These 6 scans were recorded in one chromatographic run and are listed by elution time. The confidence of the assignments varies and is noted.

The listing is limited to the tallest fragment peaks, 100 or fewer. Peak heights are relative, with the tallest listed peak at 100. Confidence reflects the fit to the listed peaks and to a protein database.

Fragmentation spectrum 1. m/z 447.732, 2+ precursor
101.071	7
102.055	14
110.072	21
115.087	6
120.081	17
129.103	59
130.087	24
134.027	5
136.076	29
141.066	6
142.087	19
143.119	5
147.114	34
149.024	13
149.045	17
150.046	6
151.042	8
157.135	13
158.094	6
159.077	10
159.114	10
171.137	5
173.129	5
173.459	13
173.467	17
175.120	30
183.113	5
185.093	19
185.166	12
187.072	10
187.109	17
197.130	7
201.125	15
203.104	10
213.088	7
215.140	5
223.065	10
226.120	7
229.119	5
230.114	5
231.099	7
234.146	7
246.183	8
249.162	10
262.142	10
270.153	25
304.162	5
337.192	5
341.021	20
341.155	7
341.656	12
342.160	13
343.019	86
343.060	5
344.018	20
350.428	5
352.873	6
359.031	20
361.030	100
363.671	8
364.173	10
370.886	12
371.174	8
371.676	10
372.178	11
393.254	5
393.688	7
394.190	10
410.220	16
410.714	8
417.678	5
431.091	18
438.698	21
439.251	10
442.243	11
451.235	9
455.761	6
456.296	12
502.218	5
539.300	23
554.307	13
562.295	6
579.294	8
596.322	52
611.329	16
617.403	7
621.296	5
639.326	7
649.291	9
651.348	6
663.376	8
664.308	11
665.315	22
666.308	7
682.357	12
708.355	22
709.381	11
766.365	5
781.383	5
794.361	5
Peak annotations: 102.055 (imm E) | 120.081 (imm F) | 129.103 (y(1)-H2O) | 130.087 (y(1)-NH3) | 147.114 (y(1)) | 159.114 (a(1)) | 226.120 (b(2)-H2O) | 246.183 (y(2)) | 393.254 (y(3)) | 502.218 (b(4)) | 621.296 (a(5)) | 649.291 (b(5)) | 651.348 (y(5)) | 708.355 (y(6))
Sequence: K[Carboxymethyl]GEEFVK
Posterior probability: 35%

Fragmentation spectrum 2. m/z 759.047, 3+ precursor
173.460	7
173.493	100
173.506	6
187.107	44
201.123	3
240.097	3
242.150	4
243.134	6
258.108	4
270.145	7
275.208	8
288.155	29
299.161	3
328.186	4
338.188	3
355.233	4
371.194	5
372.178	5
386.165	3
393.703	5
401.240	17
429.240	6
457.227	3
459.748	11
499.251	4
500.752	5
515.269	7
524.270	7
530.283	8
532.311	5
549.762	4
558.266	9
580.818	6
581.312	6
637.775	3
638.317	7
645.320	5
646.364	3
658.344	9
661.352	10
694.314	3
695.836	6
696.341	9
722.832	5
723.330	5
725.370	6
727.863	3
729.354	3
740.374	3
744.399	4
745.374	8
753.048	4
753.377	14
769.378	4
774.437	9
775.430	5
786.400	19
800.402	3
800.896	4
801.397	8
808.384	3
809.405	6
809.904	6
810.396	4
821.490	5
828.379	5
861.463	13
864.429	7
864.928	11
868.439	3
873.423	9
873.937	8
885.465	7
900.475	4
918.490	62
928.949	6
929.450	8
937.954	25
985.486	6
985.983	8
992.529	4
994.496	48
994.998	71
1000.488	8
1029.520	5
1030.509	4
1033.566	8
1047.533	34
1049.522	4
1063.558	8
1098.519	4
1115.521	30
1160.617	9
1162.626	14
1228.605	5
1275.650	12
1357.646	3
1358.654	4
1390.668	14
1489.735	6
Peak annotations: 201.123 (b(3)++) | 240.097 (EQ-H2O internal) | 243.134 (LE internal) | 258.108 (EQ internal) | 270.145 (b(2)-H2O) | 275.208 (y(2)) | 288.155 (b(2)) | 371.194 (LEQ internal) | 386.165 (EQQ internal) | 393.703 (b(6)++) | 401.240 (b(3)) | 459.748 (y(8)++) | 499.251 (LEQQ internal) | 500.752 (b(8)++) | 515.269 (y(9)-H2O++) | 524.270 (y(9)++) | 530.283 (b(4)) | 532.311 (y(4)) | 558.266 (b(9)++) | 658.344 (b(5)) | 661.352 (y(5)) | 695.836 (y(12)++) | 696.341 (y(12)++ M+1) | 725.370 (y(18)+++) | 745.374 (y(13)++) | 753.048 (parent-H2O+++) | 753.377 (parent-NH3+++) | 769.378 (b(6)-NH3) | 774.437 (y(6)) | 786.400 (b(6)) | 800.402 (y(14)-H2O++) | 800.896 (y(14)-NH3++) | 801.397 (y(14)-NH3++ M+1) | 809.405 (y(14)++) | 809.904 (y(14)++ M+1) | 861.463 (y(7)) | 864.429 (y(15)-H2O++) | 864.928 (y(15)-H2O++ M+1) | 868.439 (b(7)-NH3) | 885.465 (b(7)) | 900.475 (y(8)-H2O) | 918.490 (y(8)) | 928.949 (y(16)-H2O++) | 929.450 (y(16)-H2O++ M+1) | 937.954 (y(16)++) | 985.486 (y(17)-H2O++) | 985.983 (y(17)-NH3++) | 994.496 (y(17)++) | 994.998 (y(17)++ M+1) | 1000.488 (b(8)) | 1029.520 (y(9)-H2O) | 1030.509 (y(9)-NH3) | 1047.533 (y(9)) | 1115.521 (b(9)) | 1160.617 (y(10)) | 1228.605 (b(10)) | 1275.650 (y(11)) | 1357.646 (b(11)) | 1358.654 (b(11) M+1) | 1390.668 (y(12)) | 1489.735 (y(13))
Sequence: TK[Carboxymethyl]LEQQVDDLEGSLEQEKK
Posterior probability: 75%

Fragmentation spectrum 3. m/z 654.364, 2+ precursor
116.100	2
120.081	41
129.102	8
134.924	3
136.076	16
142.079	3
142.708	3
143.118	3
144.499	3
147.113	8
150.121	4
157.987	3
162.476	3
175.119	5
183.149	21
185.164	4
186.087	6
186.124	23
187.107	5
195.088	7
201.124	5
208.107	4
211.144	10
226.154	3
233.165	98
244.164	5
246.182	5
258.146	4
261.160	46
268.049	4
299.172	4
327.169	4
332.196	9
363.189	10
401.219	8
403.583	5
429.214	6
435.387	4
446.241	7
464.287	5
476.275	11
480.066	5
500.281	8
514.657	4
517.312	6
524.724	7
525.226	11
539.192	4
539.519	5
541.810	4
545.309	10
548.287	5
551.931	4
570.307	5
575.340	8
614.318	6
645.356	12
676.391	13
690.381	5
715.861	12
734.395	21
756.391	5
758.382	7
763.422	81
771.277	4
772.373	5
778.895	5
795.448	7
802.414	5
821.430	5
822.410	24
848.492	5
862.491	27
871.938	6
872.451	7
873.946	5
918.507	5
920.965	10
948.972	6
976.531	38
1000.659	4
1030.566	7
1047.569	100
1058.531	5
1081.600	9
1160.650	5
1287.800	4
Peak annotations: 120.081 (imm F) | 129.102 (y(1)-H2O) | 147.113 (y(1)) | 186.087 (AN internal) | 187.107 (VS internal) | 201.124 (TV internal) | 233.165 (a(2)) | 261.160 (b(2)) | 299.172 (LAN internal) | 332.196 (b(3)) | 363.189 (y(3)) | 429.214 (b(4)-NH3) | 446.241 (b(4)) | 476.275 (y(4)) | 517.312 (a(5)) | 545.309 (b(5)) | 575.340 (y(5)) | 645.356 (parent-H2O++) | 676.391 (y(6)) | 763.422 (y(7)) | 862.491 (y(8)) | 976.531 (y(9)) | 1047.569 (y(10)) | 1160.650 (y(11))
Sequence: FLANVSTVLTS[Formyl]K
Posterior probability: 70%
Other possibilities: FLANVSTVLT[Formyl]SK - 15%

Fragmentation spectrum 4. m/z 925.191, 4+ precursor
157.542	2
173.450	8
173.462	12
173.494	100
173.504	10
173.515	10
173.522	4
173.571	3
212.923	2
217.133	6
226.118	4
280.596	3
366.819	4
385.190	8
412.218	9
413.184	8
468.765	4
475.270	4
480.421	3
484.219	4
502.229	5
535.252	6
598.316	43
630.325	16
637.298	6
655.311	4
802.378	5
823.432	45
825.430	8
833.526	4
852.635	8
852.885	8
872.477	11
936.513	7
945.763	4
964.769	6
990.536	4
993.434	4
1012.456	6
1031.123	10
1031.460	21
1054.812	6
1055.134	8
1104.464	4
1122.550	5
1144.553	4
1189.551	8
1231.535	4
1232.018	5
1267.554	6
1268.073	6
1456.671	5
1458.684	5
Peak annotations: 226.118 (AGP internal) | 412.218 (y(7)++) | 468.765 (y(8)++) | 535.252 (PP[Oxidation]GPP[Oxidation]G internal) | 598.316 (y(5)) | 637.298 (b(8)-H2O) | 655.311 (b(8)) | 823.432 (y(7)) | 936.513 (y(8)) | 1189.551 (b(14)) | 1456.671 (b(17))
Sequence: TGDAGPVGPP[Oxidation]GPP[Oxidation]GP[Oxidation]PGP[Oxidation]PGPPSGGFDFSFLPQPPQEK
Posterior probability: 10%
Other possibilities: TGDAGPVGP[Oxidation]P[Oxidation]GPPGPP[Oxidation]GP[Oxidation]PGPPSGGFDFSFLPQPPQEK - 10%; TGDAGPVGP[Oxidation]P[Oxidation]GPPGP[Oxidation]PGPP[Oxidation]GPPSGGFDFSFLPQPPQEK - 10%

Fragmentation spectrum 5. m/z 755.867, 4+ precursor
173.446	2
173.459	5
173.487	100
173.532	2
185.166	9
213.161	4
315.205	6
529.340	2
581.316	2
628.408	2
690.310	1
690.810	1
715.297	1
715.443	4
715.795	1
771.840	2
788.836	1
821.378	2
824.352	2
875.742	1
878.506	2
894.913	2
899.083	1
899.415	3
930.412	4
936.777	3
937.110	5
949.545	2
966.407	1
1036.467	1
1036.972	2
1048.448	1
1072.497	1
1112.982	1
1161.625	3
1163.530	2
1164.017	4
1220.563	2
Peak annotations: 185.166 (a(2)) | 213.161 (b(2)) | 315.205 (y(3)) | 529.340 (y(5)) | 581.316 (y(11)++) | 628.408 (y(6)) | 715.443 (y(7)) | 878.506 (y(8)) | 949.545 (y(9)) | 1112.982 (y(20)++) | 1161.625 (y(11)) | 1163.530 (y(21)++)
Sequence: LVIANALTEDEGDYVFAPDAYSVTLPAK and a calcium ion in place of two protons (+37.947 Da), position not fixed by the fragments
Posterior probability: 40%

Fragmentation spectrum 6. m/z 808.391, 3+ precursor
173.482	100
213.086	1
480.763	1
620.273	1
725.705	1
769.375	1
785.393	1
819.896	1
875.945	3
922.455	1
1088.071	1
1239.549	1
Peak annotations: 620.273 (y(11)++) | 785.393 (y(7)) | 819.896 (b(15)++) | 875.945 (y(16)++) | 922.455 (y(8)) | 1088.071 (y(20)++) | 1239.549 (y(11))
Sequence: C[Carboxymethyl]SPDLVLTALLSDN[Deamidated]HGATYAFR
Posterior probability: 55%

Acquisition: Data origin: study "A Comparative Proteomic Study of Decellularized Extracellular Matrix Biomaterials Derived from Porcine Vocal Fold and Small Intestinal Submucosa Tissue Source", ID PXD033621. Organism: Sus scrofa. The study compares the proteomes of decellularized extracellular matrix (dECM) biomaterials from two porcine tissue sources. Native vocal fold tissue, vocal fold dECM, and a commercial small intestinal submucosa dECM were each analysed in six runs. Recorded for this sample: material: vocal fold; treatment: native (not decellularized). Proteolysis: trypsin. Note that the instrument was Orbitrap Fusion.